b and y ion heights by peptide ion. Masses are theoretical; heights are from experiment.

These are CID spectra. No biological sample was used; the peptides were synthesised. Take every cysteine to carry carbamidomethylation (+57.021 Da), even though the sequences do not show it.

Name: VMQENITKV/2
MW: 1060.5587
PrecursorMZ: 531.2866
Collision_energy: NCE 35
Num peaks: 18
231.116 261 b2+
246.181 285 y2+
347.229 326 y3+
352.203 2 y6++
359.175 113 b3+
416.232 370 y7++
460.313 100 y4+
472.747 962 b8++
481.752 276 y8++
488.217 97 b4+
574.356 114 y5+
602.260 140 b5+
703.398 317 y6+
715.344 488 b6+
816.392 884 b7+
831.457 999 y7+
944.487 229 b8+
962.498 67 y8+

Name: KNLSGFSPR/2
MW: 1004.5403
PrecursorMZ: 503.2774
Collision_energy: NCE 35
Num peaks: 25
175.119 22 y1+
222.134 1 b4++
243.145 52 b2+
250.645 2 b5++
253.640 1 y4++
272.172 61 y2+
282.150 1 y5++
324.179 5 b6++
325.666 5 y6++
356.229 64 b3+
359.204 90 y3+
367.695 2 b7++
382.208 8 y7++
416.222 7 b8++
439.230 47 y8++
443.261 44 b4+
500.283 1 b5+
506.272 9 y4+
563.294 350 y5+
647.351 31 b6+
650.326 635 y6+
734.383 33 b7+
763.410 491 y7+
831.436 13 b8+
877.453 999 y8+

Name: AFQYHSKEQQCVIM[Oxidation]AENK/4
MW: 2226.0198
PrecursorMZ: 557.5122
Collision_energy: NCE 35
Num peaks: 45
219.113 29 b2+
231.121 11 y4++
261.156 36 y2+
288.145 6 b7+++
304.639 43 y5++
324.150 4 b5++
331.159 10 b8+++
347.171 15 b3+
361.181 95 y6++
390.198 30 y3+
416.532 9 b10+++
461.235 244 y4+
469.875 241 b11+++
490.731 24 y8++
496.235 22 b8++
498.574 20 y12+++
502.898 341 b12+++
510.235 33 b4+
527.585 38 y13+++
540.593 253 b13+++
573.271 18 y14+++
589.604 209 b14+++
608.271 648 y5+
618.789 12 y10++
624.294 36 b10++
627.626 48 y15+++
647.294 21 b5+
656.298 32 b16+++
683.310 27 y11++
704.309 264 b11++
719.335 89 y17+++
721.355 255 y6+
747.358 7 y12++
753.843 999 b12++
790.874 19 y13++
810.385 223 b13++
820.423 30 y7+
862.421 4 b7+
883.903 63 b14++
919.422 13 b15++
991.463 3 b8+
1108.513 1 y9+
1119.522 1 b9+
1247.580 1 b10+
1506.679 1 b12+

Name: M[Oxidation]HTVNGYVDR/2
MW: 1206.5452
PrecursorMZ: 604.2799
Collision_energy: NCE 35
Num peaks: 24
175.119 42 y1+
285.102 608 b2+
290.146 45 y2+
300.134 4 b5++
305.153 10 y5++
362.175 9 y6++
386.149 153 b3+
389.214 83 y3+
410.176 7 b7++
462.233 10 y8++
485.218 90 b4+
517.224 18 b9++
530.762 135 y9++
552.278 72 y4+
599.261 2 b5+
609.299 47 y5+
656.282 24 b6+
723.342 556 y6+
819.345 57 b7+
822.410 596 y7+
918.414 42 b8+
923.458 999 y8+
1033.441 128 b9+
1060.517 54 y9+

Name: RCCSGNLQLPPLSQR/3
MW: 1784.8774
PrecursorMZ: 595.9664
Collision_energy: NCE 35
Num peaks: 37
175.119 14 y1+
239.088 8 b3++
252.150 4 y4++
282.604 26 b4++
300.677 19 y5++
303.178 19 y2+
311.115 7 b5++
317.139 12 b2+
349.203 434 y6++
368.137 27 b6++
390.210 78 y3+
405.745 104 y7++
424.679 62 b7++
477.170 46 b3+
488.708 267 b8++
503.294 55 y4+
526.317 75 y9++
545.250 999 b9++
564.202 286 b4+
600.346 42 y5+
621.223 33 b5+
642.303 107 b11++
655.365 24 y12++
697.399 737 y6+
735.266 70 b6+
735.380 70 y13++
742.361 61 b13++
806.390 82 b14++
810.483 172 y7+
815.395 24 y14++
848.350 42 b7+
938.542 43 y8+
976.409 91 b8+
1051.626 3 y9+
1089.493 166 b9+
1283.598 1 b11+
1309.722 4 y12+

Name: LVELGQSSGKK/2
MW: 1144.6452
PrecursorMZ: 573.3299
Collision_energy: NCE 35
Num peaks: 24
213.160 298 b2+
253.650 5 y5++
275.208 7 y2+
317.680 2 y6++
332.229 33 y3+
342.202 308 b3+
402.732 66 y8++
419.261 69 y4+
455.286 79 b4+
467.254 720 y9++
500.277 2 b10++
506.293 163 y5+
512.308 24 b5+
516.788 337 y10++
634.352 103 y6+
640.366 31 b6+
691.373 999 y7+
727.398 20 b7+
804.457 610 y8+
814.430 15 b8+
871.452 10 b9+
933.500 936 y9+
999.547 68 b10+
1032.568 26 y10+

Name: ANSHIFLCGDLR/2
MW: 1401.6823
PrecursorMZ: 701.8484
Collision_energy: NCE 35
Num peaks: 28
273.119 6 b3+
288.203 432 y2+
367.187 9 y6++
392.211 45 b7++
403.230 9 y3+
410.178 149 b4+
460.251 70 y4+
472.226 6 b8++
497.263 8 y8++
500.737 10 b9++
523.262 371 b5+
558.251 3 b10++
565.792 215 y9++
609.308 183 y10++
620.282 238 y5+
666.330 59 y11++
670.331 186 b6+
733.366 258 y6+
783.415 133 b7+
880.435 999 y7+
943.445 87 b8+
993.519 373 y8+
1000.467 13 b9+
1115.494 536 b10+
1130.578 35 y9+
1217.609 19 y10+
1228.578 50 b11+
1331.652 1 y11+

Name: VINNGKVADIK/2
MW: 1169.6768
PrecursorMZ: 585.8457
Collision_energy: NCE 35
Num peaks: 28
213.160 33 b2+
260.197 579 y2+
273.168 1 y5++
313.685 7 b6++
327.203 25 b3+
337.216 2 y6++
363.219 5 b7++
375.224 29 y3+
398.737 3 b8++
422.748 3 y8++
441.246 25 b4+
446.261 35 y4+
456.251 13 b9++
479.769 210 y9++
498.267 10 b5+
512.793 10 b10++
536.311 78 y10++
545.329 73 y5+
626.362 16 b6+
673.424 22 y6+
725.430 49 b7+
730.446 54 y7+
796.468 22 b8+
844.489 55 y8+
911.495 999 b9+
958.532 153 y9+
1024.579 70 b10+
1071.616 3 y10+

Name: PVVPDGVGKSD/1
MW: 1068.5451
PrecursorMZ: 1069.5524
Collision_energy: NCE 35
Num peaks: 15
349.172 12 y3+
393.250 8 b4+
406.193 29 y4+
505.262 4 y5+
508.277 24 b5+
562.283 259 y6+
565.298 26 b6+
664.366 109 b7+
677.310 37 y7+
721.388 33 b8+
774.363 999 y8+
849.483 208 b9+
873.431 208 y9+
936.515 145 b10+
972.500 8 y10+

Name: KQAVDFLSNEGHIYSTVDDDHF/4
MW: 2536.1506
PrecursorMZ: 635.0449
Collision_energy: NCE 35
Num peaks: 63
214.137 2 b4++
257.161 1 b2+
267.103 3 y4++
303.145 9 y2+
324.617 27 y5++
328.198 4 b3+
345.184 8 b6++
374.151 97 y6++
401.727 97 b7++
418.172 33 y3+
424.675 54 y7++
427.266 22 b4+
445.243 60 b8++
450.198 18 y11+++
468.191 41 y8++
469.205 20 y12+++
480.581 11 b13+++
502.264 19 b9++
512.220 12 y13+++
533.199 107 y4+
542.293 42 b5+
549.722 31 y9++
563.946 59 b15+++
566.785 183 b10++
579.245 115 y15+++
595.296 13 b11++
597.628 33 b16+++
606.264 27 y10++
616.939 97 y16+++
648.226 999 y5+
663.826 11 b12++
665.962 36 y17+++
668.994 62 b18+++
689.362 135 b6+
703.305 152 y12++
704.304 48 y18+++
707.336 25 b19+++
720.367 108 b13++
737.327 48 y19+++
745.678 8 b20+++
747.294 184 y6+
767.826 39 y13++
791.365 166 b21+++
801.899 244 b14++
802.446 244 b7+
803.693 216 y21+++
824.847 134 y14++
845.415 159 b15++
848.342 44 y7+
868.363 381 y15++
889.478 43 b8+
895.939 548 b16++
924.905 21 y16++
935.374 42 y8+
945.473 40 b17++
998.440 6 y17++
1003.521 2 b9+
1060.500 4 b19++
1098.438 2 y9+
1105.487 2 y19++
1118.014 2 b20++
1132.563 1 b10+
1211.521 1 y10+

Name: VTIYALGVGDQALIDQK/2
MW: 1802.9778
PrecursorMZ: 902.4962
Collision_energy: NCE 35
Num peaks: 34
275.171 63 y2+
314.207 3 b3+
390.198 493 y3+
477.271 14 b4+
494.259 1 y9++
503.282 277 y4+
543.793 3 y10++
548.308 34 b5+
572.304 6 y11++
616.366 175 y5+
628.846 6 y12++
661.392 91 b6+
664.364 9 y13++
687.404 128 y6+
718.413 100 b7+
745.896 65 y14++
815.462 56 y7+
817.482 244 b8+
874.503 72 b9+
930.489 177 y8+
987.511 999 y9+
989.530 156 b10+
1086.579 192 y10+
1117.589 67 b11+
1143.600 570 y11+
1188.626 112 b12+
1256.684 156 y12+
1301.710 204 b13+
1327.722 86 y13+
1414.794 421 b14+
1490.785 19 y14+
1529.821 62 b15+
1603.869 2 y15+
1657.880 33 b16+

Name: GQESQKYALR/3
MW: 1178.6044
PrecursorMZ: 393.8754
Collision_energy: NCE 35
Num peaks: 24
144.605 1 y2++
175.119 7 y1+
180.124 3 y3++
186.087 101 b2+
261.655 35 y4++
288.203 48 y2+
315.130 23 b3+
325.703 37 y5++
329.661 15 b6++
359.240 82 y3+
389.732 2 y6++
411.193 13 b7++
433.248 172 y7++
446.712 18 b8++
497.769 999 y8++
503.254 2 b9++
522.303 51 y4+
530.221 11 b5+
561.799 12 y9++
650.398 2 y5+
658.315 6 b6+
778.457 1 y6+
821.379 1 b7+
892.416 1 b8+

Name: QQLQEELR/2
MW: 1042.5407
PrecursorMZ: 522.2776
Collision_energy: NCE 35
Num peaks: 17
175.119 140 y1+
257.124 43 b2+
273.648 1 y4++
288.203 394 y2+
337.677 13 y5++
370.208 82 b3+
394.219 221 y6++
417.246 470 y3+
458.248 13 y7++
498.267 6 b4+
546.288 999 y4+
627.310 16 b5+
674.347 569 y5+
756.352 60 b6+
787.431 345 y6+
869.436 19 b7+
915.489 3 y7+

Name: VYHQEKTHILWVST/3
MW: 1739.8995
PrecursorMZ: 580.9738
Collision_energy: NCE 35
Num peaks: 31
207.098 49 y2+
263.139 4 b2+
264.632 1 b4++
306.166 8 y3+
329.153 2 b5++
393.201 2 b6++
400.198 8 b3+
428.240 2 y7++
443.725 4 b7++
492.245 14 y4+
512.254 54 b8++
528.257 19 b4+
568.796 7 b9++
605.329 8 y5+
607.332 2 y10++
625.338 31 b10++
657.299 14 b5+
671.362 7 y11++
718.378 142 b11++
718.413 142 y6+
739.891 26 y12++
767.912 999 b12++
785.394 28 b6+
811.428 681 b13++
821.423 6 y13++
855.472 1 y7+
886.442 3 b7+
956.520 2 y8+
1023.501 1 b8+
1136.585 2 b9+
1249.669 1 b10+